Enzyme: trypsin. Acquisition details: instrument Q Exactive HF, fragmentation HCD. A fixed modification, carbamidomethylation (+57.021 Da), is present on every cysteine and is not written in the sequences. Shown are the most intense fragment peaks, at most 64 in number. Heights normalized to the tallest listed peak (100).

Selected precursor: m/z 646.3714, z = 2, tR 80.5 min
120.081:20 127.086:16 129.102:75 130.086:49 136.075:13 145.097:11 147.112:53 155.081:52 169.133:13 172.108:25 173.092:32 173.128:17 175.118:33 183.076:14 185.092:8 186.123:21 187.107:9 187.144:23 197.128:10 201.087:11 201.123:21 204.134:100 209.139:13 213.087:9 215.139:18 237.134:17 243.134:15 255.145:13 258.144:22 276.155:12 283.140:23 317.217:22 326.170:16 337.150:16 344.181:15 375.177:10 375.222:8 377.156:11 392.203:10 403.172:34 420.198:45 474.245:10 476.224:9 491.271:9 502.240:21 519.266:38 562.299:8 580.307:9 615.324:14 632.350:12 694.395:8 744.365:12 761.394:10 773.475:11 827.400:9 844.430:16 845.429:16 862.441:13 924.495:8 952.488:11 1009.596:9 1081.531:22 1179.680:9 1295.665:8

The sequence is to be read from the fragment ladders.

Taking the precursor at m/z 646.3714 with its charge of 2+, we get a neutral mass of 1290.728 Da.

The y ions, taken from the C-terminus, build up from water plus a proton (19.018):
y1 147.112: +128.094 = K
y2 204.134: +57.022 = G
y3 317.217: +113.083 = L/I
y? 773.475: +456.258 = an open gap
y? 1009.596: +236.121 = a gap consistent with H + V
Gap between the last y ion and the whole peptide (MH+): 282.14 = an open gap

b series, read from the N-terminus, starting from a proton (1.007):
b? 155.081: +154.074 = a gap consistent with G + P
b? 283.140: +128.059 = Q
b? 420.198: +137.058 = H
b? 519.266: +99.068 = V
b? 632.350: +113.084 = L/I
b? 761.394: +129.044 = E
b? 862.441: +101.047 = T

Between the cleavages of b 862.441 and y 317.217, by the precursor mass: 113.08 = L/I

So far the sequence reads (154.074 Da)QHVLETLLGK, with masses in place of the unread parts. Each L may be isoleucine.

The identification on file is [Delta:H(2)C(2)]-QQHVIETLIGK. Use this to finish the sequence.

[Delta:H(2)C(2)]-Q accounts for the 154.074 gap (calc. 154.074).
The peptide's calculated mass is 1290.730 Da.

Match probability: 90%
Annotated peaks: 127.086 is a1, 129.102 is y1-H2O, 130.086 is y1-NH3, 147.112 is y1, 155.081 is b1, 186.123 is y2-H2O, 187.107 is y2-NH3, 187.144 is TL-CO internal, 197.128 is TL-H2O internal, 204.134 is y2, 209.139 is HV-CO internal, 215.139 is TL internal, 237.134 is HV internal, 243.134 is IE internal, 255.145 is a2, 283.140 is b2, 317.217 is y3, 326.170 is IET-H2O internal, 344.181 is IET internal, 392.203 is a3, 403.172 is b3-NH3, 420.198 is b3, 491.271 is a4, 502.240 is b4-NH3, 519.266 is b4, 615.324 is b5-NH3, 632.350 is b5, 744.365 is b6-NH3, 761.394 is b6, 773.475 is y7, 844.430 is b7-H2O, 845.429 is b7-H2O 13C, 862.441 is b7, 1009.596 is y9